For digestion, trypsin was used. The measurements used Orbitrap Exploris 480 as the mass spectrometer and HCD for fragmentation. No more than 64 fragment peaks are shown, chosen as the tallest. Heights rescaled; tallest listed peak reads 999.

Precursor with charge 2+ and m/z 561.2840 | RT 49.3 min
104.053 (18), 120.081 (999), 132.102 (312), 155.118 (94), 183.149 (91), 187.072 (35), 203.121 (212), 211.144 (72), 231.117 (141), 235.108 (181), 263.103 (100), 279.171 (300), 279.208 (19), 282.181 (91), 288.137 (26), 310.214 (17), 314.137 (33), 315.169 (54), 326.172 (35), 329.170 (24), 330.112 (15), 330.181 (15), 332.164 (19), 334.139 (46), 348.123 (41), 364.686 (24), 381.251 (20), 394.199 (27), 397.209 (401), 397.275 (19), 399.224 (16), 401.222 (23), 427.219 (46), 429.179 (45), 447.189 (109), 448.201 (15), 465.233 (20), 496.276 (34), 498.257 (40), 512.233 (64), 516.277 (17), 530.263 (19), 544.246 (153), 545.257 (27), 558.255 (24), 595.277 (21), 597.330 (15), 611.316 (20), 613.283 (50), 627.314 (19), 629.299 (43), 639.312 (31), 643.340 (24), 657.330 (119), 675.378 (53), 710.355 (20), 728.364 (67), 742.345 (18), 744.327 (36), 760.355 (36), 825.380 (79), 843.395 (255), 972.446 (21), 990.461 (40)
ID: VMTDPIADFL (99%)
Formula: C51H80N10O16S
Theoretical neutral mass: 1120.5474 Da
Error: +5.3 ppm
Cleavages seen: 8 of 9
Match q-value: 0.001
Assigned peaks: 104.053 (imm(M)), 120.081 (imm(F)), 132.102 (y1+), 183.149 (int. PI-CO), 187.072 (int. AD), 203.121 (a2+), 211.144 (int. PI), 231.117 (b2+), 235.108 (int. DF-CO), 263.103 (int. DF), 279.171 (y2+), 282.181 (int. PIA), 314.137 (int. TDP), 326.172 (int. DPI), 330.112 (int. MTD-H2O), 332.164 (b3+), 334.139 (int. ADF), 348.123 (int. MTD), 394.199 (y3+), 397.209 (int. DPIA), 427.219 (int. TDPI), 429.179 (b4-H2O+), 447.189 (b4+), 465.233 (y4+), 544.246 (b5+), 639.312 (b6-H2O+), 657.330 (b6+), 675.378 (y6+), 710.355 (b7-H2O+), 728.364 (b7+), 825.380 (b8-H2O+), 843.395 (b8+), 972.446 (b9-H2O+), 990.461 (b9+)